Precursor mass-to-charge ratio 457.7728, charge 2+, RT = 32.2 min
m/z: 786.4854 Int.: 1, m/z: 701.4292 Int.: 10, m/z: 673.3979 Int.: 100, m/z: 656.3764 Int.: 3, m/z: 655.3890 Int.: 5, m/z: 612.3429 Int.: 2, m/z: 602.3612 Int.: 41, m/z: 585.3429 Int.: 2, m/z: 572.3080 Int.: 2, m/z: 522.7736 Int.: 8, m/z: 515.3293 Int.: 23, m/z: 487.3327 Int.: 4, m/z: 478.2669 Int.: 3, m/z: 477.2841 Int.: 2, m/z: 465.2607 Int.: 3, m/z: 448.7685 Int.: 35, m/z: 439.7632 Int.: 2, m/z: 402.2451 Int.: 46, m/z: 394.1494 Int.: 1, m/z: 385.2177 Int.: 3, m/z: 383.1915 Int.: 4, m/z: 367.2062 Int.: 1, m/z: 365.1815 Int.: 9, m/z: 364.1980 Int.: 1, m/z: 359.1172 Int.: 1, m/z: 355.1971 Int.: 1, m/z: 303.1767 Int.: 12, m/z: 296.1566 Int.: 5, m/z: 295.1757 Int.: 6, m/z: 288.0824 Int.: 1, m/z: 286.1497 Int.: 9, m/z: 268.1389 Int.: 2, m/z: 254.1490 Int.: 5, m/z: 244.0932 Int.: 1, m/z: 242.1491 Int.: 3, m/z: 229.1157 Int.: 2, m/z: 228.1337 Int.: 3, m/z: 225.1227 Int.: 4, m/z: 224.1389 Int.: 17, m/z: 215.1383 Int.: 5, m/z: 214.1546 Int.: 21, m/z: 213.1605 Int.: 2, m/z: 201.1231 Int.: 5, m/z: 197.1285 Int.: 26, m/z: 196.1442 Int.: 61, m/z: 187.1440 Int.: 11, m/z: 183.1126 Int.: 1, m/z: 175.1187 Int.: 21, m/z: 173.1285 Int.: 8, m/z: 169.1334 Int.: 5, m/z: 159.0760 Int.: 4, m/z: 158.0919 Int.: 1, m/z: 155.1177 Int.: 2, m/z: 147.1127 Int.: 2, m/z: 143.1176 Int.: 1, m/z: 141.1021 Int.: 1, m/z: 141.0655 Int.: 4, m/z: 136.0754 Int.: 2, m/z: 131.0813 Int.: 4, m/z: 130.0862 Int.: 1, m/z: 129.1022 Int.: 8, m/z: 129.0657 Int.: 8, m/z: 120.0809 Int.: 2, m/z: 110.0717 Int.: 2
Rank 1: QIASIVQR, 0.99
Explained intensity: 66% | Backbone bonds with an ion: 7 of 7 | Source protein: Histone-lysine N-methyltransferase 2C (KMT2C, Q8NEZ4) | Species: Homo sapiens | Observed mass: 913.531 Da | Order taken from the database: none
Ions assigned:
m/z: 786.4854 Int.: 1 y7, m/z: 701.4292 Int.: 10 ?, m/z: 673.3979 Int.: 100 y6, m/z: 656.3764 Int.: 3 y6-NH3, m/z: 655.3890 Int.: 5 y6-H2O, m/z: 612.3429 Int.: 2 ?, m/z: 602.3612 Int.: 41 y5, m/z: 585.3429 Int.: 2 ?, m/z: 572.3080 Int.: 2 ?, m/z: 522.7736 Int.: 8 ?, m/z: 515.3293 Int.: 23 y4, m/z: 487.3327 Int.: 4 ?, m/z: 478.2669 Int.: 3 ?, m/z: 477.2841 Int.: 2 ?, m/z: 465.2607 Int.: 3 ?, m/z: 448.7685 Int.: 35 precursor-H2O 2+, m/z: 439.7632 Int.: 2 ?, m/z: 402.2451 Int.: 46 y3, m/z: 394.1494 Int.: 1 ?, m/z: 385.2177 Int.: 3 y3-NH3, m/z: 383.1915 Int.: 4 b4-NH3, m/z: 367.2062 Int.: 1 ?, m/z: 365.1815 Int.: 9 ?, m/z: 364.1980 Int.: 1 ?, m/z: 359.1172 Int.: 1 ?, m/z: 355.1971 Int.: 1 ?, m/z: 303.1767 Int.: 12 y2, m/z: 296.1566 Int.: 5 b3-NH3, m/z: 295.1757 Int.: 6 b3-H2O, m/z: 288.0824 Int.: 1 ?, m/z: 286.1497 Int.: 9 y2-NH3, m/z: 268.1389 Int.: 2 ?, m/z: 254.1490 Int.: 5 ?, m/z: 244.0932 Int.: 1 ?, m/z: 242.1491 Int.: 3 b2, m/z: 229.1157 Int.: 2 ?, m/z: 228.1337 Int.: 3 int(VQ), m/z: 225.1227 Int.: 4 b2-NH3, m/z: 224.1389 Int.: 17 b2-H2O, m/z: 215.1383 Int.: 5 ?, m/z: 214.1546 Int.: 21 a2, m/z: 213.1605 Int.: 2 int(IV), m/z: 201.1231 Int.: 5 int(SI), m/z: 197.1285 Int.: 26 ?, m/z: 196.1442 Int.: 61 ?, m/z: 187.1440 Int.: 11 ?, m/z: 183.1126 Int.: 1 int(SI-H2O), m/z: 175.1187 Int.: 21 y1, m/z: 173.1285 Int.: 8 int(SI-CO), m/z: 169.1334 Int.: 5 ?, m/z: 159.0760 Int.: 4 int(AS), m/z: 158.0919 Int.: 1 y1-NH3, m/z: 155.1177 Int.: 2 ?, m/z: 147.1127 Int.: 2 ?, m/z: 143.1176 Int.: 1 ?, m/z: 141.1021 Int.: 1 ?, m/z: 141.0655 Int.: 4 int(AS-H2O), m/z: 136.0754 Int.: 2 ?, m/z: 131.0813 Int.: 4 int(AS-CO), m/z: 130.0862 Int.: 1 ?, m/z: 129.1022 Int.: 8 ?, m/z: 129.0657 Int.: 8 ?, m/z: 120.0809 Int.: 2 ?, m/z: 110.0717 Int.: 2 ?

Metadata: The sample analysed here came from Homo sapiens. The proteins were cleaved with trypsin. For these spectra the fragmentation method was HCD.